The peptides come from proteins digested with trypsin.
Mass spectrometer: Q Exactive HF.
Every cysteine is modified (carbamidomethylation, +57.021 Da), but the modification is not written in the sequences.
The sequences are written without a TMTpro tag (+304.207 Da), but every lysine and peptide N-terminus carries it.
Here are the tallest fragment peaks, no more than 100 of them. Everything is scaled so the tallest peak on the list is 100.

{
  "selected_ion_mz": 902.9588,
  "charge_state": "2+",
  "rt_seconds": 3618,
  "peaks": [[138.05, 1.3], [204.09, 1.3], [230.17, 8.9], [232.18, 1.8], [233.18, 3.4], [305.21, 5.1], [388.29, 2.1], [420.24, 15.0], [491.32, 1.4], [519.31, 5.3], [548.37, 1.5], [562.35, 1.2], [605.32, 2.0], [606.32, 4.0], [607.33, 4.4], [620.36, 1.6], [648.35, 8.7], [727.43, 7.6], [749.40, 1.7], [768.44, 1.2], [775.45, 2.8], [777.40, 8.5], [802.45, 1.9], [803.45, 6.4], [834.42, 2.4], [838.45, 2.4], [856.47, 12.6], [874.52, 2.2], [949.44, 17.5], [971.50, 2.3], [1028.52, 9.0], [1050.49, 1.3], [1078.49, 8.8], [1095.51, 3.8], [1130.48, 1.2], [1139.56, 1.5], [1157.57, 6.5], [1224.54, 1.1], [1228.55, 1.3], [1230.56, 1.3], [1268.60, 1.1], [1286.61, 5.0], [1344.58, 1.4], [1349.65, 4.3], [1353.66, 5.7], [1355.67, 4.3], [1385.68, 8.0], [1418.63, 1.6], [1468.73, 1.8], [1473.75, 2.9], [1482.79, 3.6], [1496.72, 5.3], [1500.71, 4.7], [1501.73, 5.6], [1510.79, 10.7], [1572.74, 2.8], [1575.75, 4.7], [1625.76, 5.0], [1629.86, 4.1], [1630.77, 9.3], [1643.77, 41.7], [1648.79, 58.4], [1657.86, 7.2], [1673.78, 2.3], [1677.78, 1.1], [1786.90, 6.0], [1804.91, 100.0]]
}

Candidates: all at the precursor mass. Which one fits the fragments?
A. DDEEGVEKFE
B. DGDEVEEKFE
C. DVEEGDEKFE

It is C, DVEEGDEKFE.

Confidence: 99%
Interpreted peaks: 727.43 is y3, 856.47 is y4, 971.50 is y5, 1028.52 is y6, 1157.57 is y7, 1286.61 is y8, 1385.68 is y9, 420.24 is b1, 519.31 is b2, 648.35 is b3, 777.40 is b4, 834.42 is b5, 949.44 is b6, 1078.49 is b7, 1510.79 is b8, 1657.86 is b9, 1139.56 is y7-H2O, 1268.60 is y8-H2O, 491.32 is a2, 620.36 is a3, 749.40 is a4, 1050.49 is a7, 1482.79 is a8, 1629.86 is a9, 1804.91 is precursor, 305.21 is whole tag